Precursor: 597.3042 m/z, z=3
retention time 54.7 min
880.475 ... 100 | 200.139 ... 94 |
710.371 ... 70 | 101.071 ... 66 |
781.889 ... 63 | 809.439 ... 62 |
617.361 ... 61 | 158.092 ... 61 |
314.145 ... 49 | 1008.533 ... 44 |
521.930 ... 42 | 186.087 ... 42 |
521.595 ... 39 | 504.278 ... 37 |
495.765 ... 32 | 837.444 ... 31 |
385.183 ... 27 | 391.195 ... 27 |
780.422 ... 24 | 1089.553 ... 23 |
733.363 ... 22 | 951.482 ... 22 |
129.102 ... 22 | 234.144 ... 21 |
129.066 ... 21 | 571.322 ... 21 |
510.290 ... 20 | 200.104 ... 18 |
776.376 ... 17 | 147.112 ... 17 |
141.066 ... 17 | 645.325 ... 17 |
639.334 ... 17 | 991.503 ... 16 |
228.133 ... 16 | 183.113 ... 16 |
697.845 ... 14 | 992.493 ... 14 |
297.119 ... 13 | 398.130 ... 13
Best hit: NLPAGC(cam)ILEHNPAAGQK - fairly high, 90%
Modified residues: carbamidomethylation on C6
Chemical formula: C76H124N24O24S
Monoisotopic mass: 1788.8941 Da
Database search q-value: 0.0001
Assigned peaks: {"y1": 147.112, "y6": 571.322, "y13²⁺": 697.845, "y14²⁺": 733.363, "y15²⁺": 781.889, "y15³⁺": 521.595, "b2": 228.133, "y1-H2O": 129.102, "a2": 200.139, "Imm-Q": 101.071, "y15³⁺ M+1": 521.930}
Apparently also in the isolation window: NAQAVAEYLSK (2+, m/z 597.31): b2 186.087, y2 234.144, b3 314.145, b4 385.183, y4 510.290, y5 639.334, y6 710.371, y7 809.439, y8 880.475, y9 1008.533

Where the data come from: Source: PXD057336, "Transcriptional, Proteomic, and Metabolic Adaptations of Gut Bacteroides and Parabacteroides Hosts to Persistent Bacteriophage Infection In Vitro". Proteins were cut into peptides with trypsin. Instrument used: Orbitrap Exploris 480. Fragmentation used: HCD.